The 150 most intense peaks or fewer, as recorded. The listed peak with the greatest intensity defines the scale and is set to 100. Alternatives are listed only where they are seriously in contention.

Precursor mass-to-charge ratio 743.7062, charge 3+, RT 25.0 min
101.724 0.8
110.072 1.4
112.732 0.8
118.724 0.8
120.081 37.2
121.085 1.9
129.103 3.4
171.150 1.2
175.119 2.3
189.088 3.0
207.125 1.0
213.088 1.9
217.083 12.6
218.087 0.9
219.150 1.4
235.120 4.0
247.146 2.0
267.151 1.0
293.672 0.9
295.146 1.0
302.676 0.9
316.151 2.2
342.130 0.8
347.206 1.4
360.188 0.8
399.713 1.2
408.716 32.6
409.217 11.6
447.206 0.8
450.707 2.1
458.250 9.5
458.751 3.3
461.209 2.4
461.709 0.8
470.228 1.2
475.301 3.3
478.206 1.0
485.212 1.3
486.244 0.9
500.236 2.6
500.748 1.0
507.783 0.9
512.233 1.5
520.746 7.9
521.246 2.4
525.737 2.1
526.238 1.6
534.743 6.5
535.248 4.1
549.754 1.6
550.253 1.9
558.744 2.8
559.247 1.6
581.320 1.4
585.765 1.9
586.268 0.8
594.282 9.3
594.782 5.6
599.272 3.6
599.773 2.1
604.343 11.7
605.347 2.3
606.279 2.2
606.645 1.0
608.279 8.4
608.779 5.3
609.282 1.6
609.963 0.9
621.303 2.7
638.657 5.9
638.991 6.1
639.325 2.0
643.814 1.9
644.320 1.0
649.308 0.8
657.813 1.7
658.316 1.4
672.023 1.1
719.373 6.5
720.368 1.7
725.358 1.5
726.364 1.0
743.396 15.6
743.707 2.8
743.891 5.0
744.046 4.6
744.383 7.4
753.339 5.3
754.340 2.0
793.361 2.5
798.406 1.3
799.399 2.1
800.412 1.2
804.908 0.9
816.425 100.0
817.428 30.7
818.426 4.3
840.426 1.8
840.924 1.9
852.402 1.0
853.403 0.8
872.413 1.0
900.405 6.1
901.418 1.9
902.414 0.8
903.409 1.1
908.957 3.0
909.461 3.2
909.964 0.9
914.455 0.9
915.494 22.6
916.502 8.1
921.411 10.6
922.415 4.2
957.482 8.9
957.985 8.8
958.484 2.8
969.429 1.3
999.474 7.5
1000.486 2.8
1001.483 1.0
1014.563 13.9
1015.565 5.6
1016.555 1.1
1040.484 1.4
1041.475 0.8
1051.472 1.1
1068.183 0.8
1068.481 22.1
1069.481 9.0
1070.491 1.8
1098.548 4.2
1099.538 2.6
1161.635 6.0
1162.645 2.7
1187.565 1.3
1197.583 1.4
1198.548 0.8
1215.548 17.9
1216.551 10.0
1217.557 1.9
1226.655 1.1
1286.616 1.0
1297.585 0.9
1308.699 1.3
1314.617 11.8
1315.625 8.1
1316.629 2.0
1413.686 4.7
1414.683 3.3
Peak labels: y1 +R (175.119) | y3 +TA (347.206) | y4 +K (475.301) | y5 +E (604.343) | y5²⁺ (302.676) | y6 +D (719.373) | y6²⁺ (360.188) | y7 +P (816.425) | y7²⁺ (408.716) | y8 +V (915.494) | y8²⁺ (458.250) | y9 +V (1014.563) | y9²⁺ (507.783) | y10 +F (1161.635) | y10²⁺ (581.320) | y11 +F (1308.699) | y14²⁺ +GDQ (804.908) | y15²⁺ +A (840.426) | y16²⁺ +H (908.957) | y17²⁺ +P (957.482) | y17³⁺ (638.657) | b2 +SE (217.083) | b3 +V (316.151) | b6 +PHA (621.303) | b9 +GDQ (921.411) | b9²⁺ (461.209) | b10 +F (1068.481) | b10²⁺ (534.743) | b11 +F (1215.548) | b11²⁺ (608.279) | b12 +V (1314.617) | b12²⁺ (657.813) | b13 +V (1413.686) | y5-H2O²⁺ (293.672) | y7-NH3 (799.399) | y7-H2O²⁺ (399.713) | b9-H2O (903.409) | b10-H2O²⁺ (525.737) | b11-H2O²⁺ (599.272) | b12-NH3 (1297.585) | a2 (189.088) | a10 (1040.484) | a12 (1286.616) | precursor³⁺ (743.707) | int. PH-CO (207.125) | int. PD (213.088) | int. FV-CO (219.150) | int. PH (235.120) | int. FV (247.146) | int. FF-CO (267.151) | int. FF (295.146) | int. PDE (342.130) | int. PDEK (470.228) | int. PHAGD (478.206) | H immonium (110.072) | F immonium (120.081) | F immonium M+1 (121.085) | b2 M+1 (218.087) | y7²⁺ M+1 (409.217) | y8²⁺ M+1 (458.751) | b9²⁺ M+1 (461.709) | b10-H2O²⁺ M+1 (526.238) | b10²⁺ M+1 (535.248) | b11-H2O²⁺ M+1 (599.773) | y5 M+1 (605.347) | b11²⁺ M+1 (608.779) | b11²⁺ M+2 (609.282) | y17³⁺ M+1 (638.991) | y17³⁺ M+2 (639.325) | b12²⁺ M+1 (658.316) | precursor³⁺ M+1 (744.046) | precursor³⁺ M+2 (744.383) | y7 M+1 (817.428) | y7 M+2 (818.426) | y15²⁺ M+1 (840.924) | y16²⁺ M+1 (909.461) | y16²⁺ M+2 (909.964) | y8 M+1 (916.502) | b9 M+1 (922.415) | y17²⁺ M+1 (957.985) | y17²⁺ M+2 (958.484) | y9 M+1 (1015.565) | b10 M+1 (1069.481) | b10 M+2 (1070.491) | y10 M+1 (1162.645) | b11 M+1 (1216.551) | b11 M+2 (1217.557) | b12 M+1 (1315.625) | b12 M+2 (1316.629) | b13 M+1 (1414.683)
Peptide call: SEVPHAGDQFFVVPDEKTAR [99%]
Elemental formula: C99H149N27O32; Monoisotopic mass: 2228.0862 Da; Matched intensity: 81%; Backbone bonds with an ion: 15 of 19; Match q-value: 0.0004; Source protein: Translation initiation factor IF-2 (infB, A0A1M6B4N7); Peptide ends: one end was not made by the enzyme; Residues the ladder does not order: S1-E2, G7-Q9, T18-A19

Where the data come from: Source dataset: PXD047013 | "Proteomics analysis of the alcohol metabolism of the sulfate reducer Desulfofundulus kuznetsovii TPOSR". The sample comes from Desulfofundulus sp. TPOSR. Experimental condition: strain: TPOSR (DSM 110707); genome: GCF_011393055.1; material: cells; time: mid-exponential phase. Cleaved with trypsin. Instrument: Orbitrap Exploris 480, HCD.